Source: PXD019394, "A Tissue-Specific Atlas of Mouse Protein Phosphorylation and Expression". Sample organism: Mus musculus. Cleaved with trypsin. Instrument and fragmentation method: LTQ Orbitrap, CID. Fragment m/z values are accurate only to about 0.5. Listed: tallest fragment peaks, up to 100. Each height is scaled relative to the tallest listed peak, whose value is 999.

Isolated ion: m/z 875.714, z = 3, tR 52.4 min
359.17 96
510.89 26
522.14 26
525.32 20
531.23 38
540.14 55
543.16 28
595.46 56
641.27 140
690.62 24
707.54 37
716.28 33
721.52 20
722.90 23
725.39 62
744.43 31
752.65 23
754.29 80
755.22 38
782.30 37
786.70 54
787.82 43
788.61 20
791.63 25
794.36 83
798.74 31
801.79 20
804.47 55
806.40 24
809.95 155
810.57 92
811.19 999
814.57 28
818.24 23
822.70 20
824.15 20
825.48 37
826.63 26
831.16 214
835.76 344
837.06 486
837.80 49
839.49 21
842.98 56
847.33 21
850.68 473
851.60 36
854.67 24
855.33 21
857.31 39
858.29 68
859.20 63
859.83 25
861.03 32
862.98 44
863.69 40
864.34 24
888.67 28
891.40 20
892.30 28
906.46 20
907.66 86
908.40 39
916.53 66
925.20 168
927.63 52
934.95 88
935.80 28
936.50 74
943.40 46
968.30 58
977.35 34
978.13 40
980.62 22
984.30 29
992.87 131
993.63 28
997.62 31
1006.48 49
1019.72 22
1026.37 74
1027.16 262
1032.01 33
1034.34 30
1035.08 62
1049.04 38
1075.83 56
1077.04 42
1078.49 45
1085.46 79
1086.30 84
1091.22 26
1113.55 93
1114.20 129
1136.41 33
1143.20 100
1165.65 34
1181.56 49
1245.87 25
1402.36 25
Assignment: KLVNPLELGNSS[+79.9663]S[+79.9663]QDEITT[+79.9663]PSR [tentative, 45%] / KLVNPLELGNS[+79.9663]SS[+79.9663]QDEITT[+79.9663]PSR [speculative, 20%] / KLVNPLELGNS[+79.9663]S[+79.9663]SQDEITT[+79.9663]PSR [speculative, 15%] / another sequence or form [speculative, 20%]
Protein's organism: Mus musculus
Peak assignments (best match):
m/z 359.17: y3
m/z 522.14: y4-H2O
m/z 540.14: y4
m/z 641.27: y5
m/z 754.29: y6
m/z 755.22: y6 isotope
m/z 782.30: y13-H3PO4++
m/z 794.36: b7
m/z 811.19: y14-H3PO4++
m/z 831.16: y13++
m/z 850.68: y14-H2O++
m/z 859.83: y14++
m/z 992.87: b17++
m/z 1086.30: y18++
m/z 1143.20: y19++
m/z 1165.65: b11